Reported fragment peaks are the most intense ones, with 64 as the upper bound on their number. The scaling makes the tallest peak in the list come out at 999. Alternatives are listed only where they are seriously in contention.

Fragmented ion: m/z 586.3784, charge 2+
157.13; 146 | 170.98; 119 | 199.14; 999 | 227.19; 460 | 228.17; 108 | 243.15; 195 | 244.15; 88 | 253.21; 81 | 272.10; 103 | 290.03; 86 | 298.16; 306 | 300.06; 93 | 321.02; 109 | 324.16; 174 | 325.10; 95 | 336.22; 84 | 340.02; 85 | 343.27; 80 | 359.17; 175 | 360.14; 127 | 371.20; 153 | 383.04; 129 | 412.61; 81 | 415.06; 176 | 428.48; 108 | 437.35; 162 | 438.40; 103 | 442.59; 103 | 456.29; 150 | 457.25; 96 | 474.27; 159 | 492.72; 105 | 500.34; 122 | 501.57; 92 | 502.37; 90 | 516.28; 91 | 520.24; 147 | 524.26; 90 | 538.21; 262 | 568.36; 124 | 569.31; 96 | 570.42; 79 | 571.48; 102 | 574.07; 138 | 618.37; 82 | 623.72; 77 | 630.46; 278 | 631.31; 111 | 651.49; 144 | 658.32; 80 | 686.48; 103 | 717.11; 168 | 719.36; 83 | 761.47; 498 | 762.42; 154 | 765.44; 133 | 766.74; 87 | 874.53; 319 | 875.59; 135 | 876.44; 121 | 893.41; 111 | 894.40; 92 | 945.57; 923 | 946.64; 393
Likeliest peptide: LIALMSAIVLK
Match confidence: confident
Modified residues: none; Calculated monoisotopic mass: 1170.7410 Da; Intensity explained: 47%; Bonds covered: 5 of 10; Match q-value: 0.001; Order not shown by the fragments: S6-I8, V9-K11
Fragment assignments: y3 359.17, y6 630.46, y7 761.47, y8 874.53, y9 945.57, b2 227.19, b3 298.16, y2-NH3 243.15, b5-H2O 524.26, a2 199.14, y6 isotope 631.31, y7 isotope 762.42, y8 isotope 875.59, y9 isotope 946.64

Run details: Origin (species): Arabidopsis thaliana. Recorded for this sample: treatment: CLE45 peptide; material: roots; dose: 20 nM; time: 3 h treatment; extract: anti-GFP immunoprecipitate, gel lane 15-250 kDa. Enzymatic digestion was performed using trypsin. Data were collected on Orbitrap Fusion. Fragments were measured at unit resolution, so match them within 0.5 m/z.